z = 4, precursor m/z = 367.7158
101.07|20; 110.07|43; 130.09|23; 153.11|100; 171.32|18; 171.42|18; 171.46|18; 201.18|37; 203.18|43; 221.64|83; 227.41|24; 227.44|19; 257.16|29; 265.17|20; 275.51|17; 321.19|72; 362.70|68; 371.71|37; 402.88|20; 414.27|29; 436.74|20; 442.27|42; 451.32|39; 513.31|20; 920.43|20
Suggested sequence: (+304.21)-HAQTFGAK(+304.21)
Probability: 95%
Modifications: an iTRAQ 8-plex tag on the N-terminus and an iTRAQ 8-plex tag on K8; Calculated monoisotopic mass: 1466.8455 Da; Precursor error: -7.8 ppm; Share of listed intensity explained: 55%; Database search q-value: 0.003; Measured neutral mass: 1466.834 Da
Peak labels:
- 451.32: y1
- 442.27: b1
- 221.64: b1^2
- 513.31: b2
- 257.16: b2^2
- 321.19: b3^2
- 371.71: b4^2
- 362.70: b4-18^2
- 414.27: a1
- 101.07: immonium Q
- 110.07: immonium H

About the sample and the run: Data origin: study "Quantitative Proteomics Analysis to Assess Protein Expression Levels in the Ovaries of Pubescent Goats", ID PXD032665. The sample originates from Capra hircus. Conditions of this sample: strain: Anhui white goat; material: ovary; itraq mix: prepubertal and pubertal ovaries. Protein cleavage by trypsin. What were the spectra measured on? Q Exactive HF.